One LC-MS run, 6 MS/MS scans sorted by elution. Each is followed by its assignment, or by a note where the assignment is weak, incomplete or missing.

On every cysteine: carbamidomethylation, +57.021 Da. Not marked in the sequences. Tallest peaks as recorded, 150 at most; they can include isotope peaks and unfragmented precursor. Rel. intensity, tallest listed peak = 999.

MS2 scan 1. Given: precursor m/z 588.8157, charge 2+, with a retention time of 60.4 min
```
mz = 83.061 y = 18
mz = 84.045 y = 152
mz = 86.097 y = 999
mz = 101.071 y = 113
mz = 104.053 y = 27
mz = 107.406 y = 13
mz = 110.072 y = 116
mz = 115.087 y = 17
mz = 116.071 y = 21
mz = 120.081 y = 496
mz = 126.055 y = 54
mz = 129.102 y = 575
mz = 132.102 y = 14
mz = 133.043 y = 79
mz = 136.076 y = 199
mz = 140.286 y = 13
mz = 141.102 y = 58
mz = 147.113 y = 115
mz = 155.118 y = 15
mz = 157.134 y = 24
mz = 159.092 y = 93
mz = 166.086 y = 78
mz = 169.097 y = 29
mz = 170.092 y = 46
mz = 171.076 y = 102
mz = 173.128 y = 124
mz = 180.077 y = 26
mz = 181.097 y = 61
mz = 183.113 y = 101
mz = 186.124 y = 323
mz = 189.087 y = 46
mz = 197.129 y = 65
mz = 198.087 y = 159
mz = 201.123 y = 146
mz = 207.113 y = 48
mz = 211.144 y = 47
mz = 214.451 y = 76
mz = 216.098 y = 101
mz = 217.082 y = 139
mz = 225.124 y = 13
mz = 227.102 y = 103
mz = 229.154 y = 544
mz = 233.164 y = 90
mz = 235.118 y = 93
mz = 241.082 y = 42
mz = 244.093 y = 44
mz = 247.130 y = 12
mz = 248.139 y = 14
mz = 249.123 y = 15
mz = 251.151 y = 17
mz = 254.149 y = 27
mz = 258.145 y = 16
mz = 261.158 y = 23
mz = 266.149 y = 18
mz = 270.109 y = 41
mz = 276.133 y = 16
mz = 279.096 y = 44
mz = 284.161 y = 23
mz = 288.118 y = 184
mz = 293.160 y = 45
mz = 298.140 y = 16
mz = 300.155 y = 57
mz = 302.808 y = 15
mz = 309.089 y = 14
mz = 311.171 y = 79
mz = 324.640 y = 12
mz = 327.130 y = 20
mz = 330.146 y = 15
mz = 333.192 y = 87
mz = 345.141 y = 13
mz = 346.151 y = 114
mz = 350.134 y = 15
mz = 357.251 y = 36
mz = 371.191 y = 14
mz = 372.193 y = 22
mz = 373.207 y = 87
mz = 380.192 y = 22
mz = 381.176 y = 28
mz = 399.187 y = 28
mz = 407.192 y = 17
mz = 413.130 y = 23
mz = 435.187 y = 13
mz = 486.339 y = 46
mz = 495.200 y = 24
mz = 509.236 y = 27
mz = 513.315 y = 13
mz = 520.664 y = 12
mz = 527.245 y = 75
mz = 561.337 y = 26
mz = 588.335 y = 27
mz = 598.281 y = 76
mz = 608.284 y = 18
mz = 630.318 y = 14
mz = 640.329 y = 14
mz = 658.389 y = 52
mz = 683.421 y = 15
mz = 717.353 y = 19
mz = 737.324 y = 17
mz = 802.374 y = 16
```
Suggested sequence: not identified

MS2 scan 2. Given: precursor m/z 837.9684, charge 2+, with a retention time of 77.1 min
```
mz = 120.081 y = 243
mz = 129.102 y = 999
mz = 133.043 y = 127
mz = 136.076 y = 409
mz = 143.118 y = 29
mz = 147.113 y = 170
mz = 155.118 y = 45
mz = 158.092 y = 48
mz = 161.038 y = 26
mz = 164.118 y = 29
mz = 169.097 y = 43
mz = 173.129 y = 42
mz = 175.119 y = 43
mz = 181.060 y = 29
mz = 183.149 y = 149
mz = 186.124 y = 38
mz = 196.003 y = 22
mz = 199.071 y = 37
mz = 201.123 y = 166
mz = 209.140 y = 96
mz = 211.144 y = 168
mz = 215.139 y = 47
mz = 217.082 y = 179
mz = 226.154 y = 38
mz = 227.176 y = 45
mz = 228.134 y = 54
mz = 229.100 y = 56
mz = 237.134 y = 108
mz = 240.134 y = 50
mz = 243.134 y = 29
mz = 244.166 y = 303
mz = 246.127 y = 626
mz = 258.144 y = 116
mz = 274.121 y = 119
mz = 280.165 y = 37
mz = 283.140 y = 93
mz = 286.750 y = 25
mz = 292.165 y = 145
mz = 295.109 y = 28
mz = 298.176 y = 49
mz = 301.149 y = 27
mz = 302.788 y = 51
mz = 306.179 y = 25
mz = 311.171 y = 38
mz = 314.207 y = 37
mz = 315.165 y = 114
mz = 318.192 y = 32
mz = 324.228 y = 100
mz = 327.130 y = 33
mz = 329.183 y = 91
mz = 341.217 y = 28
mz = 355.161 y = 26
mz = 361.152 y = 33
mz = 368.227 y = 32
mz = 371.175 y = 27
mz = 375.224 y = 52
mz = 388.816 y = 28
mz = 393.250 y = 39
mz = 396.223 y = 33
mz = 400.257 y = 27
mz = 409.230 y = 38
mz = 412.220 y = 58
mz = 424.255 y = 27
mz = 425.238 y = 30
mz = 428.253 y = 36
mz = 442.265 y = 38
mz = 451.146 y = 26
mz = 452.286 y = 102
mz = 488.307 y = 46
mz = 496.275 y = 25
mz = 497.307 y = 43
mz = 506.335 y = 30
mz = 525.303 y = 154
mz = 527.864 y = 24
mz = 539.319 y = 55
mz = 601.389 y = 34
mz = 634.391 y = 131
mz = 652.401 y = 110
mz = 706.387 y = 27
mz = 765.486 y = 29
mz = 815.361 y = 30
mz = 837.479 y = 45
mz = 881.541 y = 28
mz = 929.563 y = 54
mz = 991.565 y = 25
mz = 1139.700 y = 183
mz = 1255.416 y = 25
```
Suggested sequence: no confident match

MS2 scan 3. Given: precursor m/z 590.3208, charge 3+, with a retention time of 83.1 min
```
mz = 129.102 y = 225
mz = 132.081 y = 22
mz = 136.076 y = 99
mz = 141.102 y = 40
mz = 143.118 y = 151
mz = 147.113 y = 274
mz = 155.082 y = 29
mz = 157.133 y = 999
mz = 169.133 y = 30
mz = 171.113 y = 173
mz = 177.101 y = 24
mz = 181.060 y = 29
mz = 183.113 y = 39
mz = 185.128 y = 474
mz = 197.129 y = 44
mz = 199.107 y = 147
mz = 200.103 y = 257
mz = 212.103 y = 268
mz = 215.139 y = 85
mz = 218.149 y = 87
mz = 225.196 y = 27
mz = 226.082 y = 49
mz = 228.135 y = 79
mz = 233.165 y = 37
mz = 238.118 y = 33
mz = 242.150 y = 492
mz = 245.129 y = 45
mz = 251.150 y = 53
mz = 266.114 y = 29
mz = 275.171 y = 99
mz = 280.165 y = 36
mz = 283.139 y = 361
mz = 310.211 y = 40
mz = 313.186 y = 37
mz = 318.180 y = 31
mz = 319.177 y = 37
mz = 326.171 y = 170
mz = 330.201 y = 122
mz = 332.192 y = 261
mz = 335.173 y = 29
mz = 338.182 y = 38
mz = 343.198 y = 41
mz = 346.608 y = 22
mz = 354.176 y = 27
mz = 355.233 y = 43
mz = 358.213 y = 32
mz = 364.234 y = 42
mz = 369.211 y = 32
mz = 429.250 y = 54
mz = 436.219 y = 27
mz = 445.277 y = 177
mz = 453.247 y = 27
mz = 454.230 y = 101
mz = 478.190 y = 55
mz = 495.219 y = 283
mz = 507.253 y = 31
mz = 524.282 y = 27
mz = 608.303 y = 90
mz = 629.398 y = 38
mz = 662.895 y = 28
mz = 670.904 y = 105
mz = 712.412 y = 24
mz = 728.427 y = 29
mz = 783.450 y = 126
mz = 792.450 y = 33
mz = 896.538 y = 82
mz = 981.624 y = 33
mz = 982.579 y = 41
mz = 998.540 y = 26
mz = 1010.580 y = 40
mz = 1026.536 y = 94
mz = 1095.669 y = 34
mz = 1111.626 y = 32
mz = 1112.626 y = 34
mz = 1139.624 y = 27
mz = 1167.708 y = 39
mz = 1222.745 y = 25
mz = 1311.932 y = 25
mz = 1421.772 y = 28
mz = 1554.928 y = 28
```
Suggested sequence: none found

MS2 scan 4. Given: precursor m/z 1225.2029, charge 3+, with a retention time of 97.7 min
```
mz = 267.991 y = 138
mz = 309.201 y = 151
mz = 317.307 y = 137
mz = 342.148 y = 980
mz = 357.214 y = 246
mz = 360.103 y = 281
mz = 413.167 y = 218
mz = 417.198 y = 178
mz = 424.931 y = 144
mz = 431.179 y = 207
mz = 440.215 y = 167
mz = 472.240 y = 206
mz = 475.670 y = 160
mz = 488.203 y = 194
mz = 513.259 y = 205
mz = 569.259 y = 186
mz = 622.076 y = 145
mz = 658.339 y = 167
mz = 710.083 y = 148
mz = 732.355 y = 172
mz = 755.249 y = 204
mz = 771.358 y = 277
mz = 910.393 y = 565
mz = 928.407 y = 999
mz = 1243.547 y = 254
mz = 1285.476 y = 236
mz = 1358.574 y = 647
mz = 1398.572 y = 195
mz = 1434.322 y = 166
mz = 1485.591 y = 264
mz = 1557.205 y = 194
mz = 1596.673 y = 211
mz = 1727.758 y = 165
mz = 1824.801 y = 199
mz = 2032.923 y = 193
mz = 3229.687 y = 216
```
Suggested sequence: no peptide assigned

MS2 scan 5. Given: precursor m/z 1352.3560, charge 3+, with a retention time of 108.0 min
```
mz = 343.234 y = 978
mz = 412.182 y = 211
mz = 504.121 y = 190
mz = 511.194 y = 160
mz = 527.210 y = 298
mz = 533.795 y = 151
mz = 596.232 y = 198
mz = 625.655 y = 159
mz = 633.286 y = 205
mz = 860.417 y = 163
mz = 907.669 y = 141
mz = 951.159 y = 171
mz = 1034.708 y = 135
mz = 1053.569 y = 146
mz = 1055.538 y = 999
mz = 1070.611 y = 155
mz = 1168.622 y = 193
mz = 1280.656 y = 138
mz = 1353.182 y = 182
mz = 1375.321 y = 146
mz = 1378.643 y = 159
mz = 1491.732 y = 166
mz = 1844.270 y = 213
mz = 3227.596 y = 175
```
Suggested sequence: no peptide assigned

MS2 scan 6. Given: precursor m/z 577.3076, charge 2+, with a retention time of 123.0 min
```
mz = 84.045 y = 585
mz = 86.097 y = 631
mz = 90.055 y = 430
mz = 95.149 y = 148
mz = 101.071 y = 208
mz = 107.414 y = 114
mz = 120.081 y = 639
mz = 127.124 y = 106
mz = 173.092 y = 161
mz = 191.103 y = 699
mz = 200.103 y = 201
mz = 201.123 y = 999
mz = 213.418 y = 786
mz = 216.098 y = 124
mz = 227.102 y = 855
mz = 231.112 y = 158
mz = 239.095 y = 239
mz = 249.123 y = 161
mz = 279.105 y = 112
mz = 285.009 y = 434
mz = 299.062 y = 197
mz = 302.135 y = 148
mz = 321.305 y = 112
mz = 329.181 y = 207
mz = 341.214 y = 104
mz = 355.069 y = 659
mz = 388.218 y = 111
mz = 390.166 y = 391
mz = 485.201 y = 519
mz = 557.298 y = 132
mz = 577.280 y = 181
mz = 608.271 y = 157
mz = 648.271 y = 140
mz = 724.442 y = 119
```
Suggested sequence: not identified

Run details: The sample was prepared from Saccharomyces cerevisiae. Sample conditions: medium: YPD. The proteins were cleaved with trypsin. Source instrument: Q Exactive HF.